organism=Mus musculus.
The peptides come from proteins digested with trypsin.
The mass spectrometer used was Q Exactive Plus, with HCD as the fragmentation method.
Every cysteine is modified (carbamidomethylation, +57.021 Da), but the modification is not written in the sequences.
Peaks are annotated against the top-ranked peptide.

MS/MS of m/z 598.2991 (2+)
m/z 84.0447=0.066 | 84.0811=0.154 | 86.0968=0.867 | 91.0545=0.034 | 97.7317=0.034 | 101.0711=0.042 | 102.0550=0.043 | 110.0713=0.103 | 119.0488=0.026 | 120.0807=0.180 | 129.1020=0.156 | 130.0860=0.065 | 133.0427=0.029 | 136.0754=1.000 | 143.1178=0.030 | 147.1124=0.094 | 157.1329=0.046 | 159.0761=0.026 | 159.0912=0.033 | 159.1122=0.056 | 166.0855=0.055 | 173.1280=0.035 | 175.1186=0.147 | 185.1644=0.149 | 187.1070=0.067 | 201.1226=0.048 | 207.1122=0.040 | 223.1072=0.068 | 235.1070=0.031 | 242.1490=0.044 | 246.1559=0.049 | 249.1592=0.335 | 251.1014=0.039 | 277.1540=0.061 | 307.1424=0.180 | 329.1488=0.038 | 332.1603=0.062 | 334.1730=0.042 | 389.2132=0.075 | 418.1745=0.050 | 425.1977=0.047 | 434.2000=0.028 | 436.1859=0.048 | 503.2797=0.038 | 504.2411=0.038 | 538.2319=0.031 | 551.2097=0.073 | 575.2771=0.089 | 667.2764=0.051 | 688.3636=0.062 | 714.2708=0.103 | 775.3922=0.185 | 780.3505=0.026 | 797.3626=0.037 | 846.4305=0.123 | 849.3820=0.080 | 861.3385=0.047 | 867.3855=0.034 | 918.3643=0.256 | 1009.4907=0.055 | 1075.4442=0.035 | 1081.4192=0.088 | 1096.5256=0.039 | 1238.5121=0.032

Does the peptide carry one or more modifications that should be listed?
No.

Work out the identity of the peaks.
y1 +R = 175.1186, y3 +VD = 389.2132, y4 +D = 504.2411, y5 +A = 575.2771, y6 +L = 688.3636, y7 +S = 775.3922, y8 +A = 846.4305, y9 +Y = 1009.4907, y10 +S = 1096.5256, b2 +VS = 187.1070, b3-H2O = 332.1603, a2 = 159.1122, int AS = 159.0761, int SL-CO = 173.1280, int SL = 201.1226, int YA-CO = 207.1122, int SY-CO = 223.1072, int YA = 235.1070, int SY = 251.1014, Imm-L/I = 86.0968, Imm-Y = 136.0754

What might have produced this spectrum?
1. VSYASLADVDR (0.99)
Probably mixed in: IYGFYDECK, 2+, precursor 597.76. Ions: y1 = 147.1124, b2 = 277.1540, y2 = 307.1424, b3 = 334.1730, y3 = 436.1859, y4 = 551.2097, y5 = 714.2708, y6 = 861.3385, y7 = 918.3643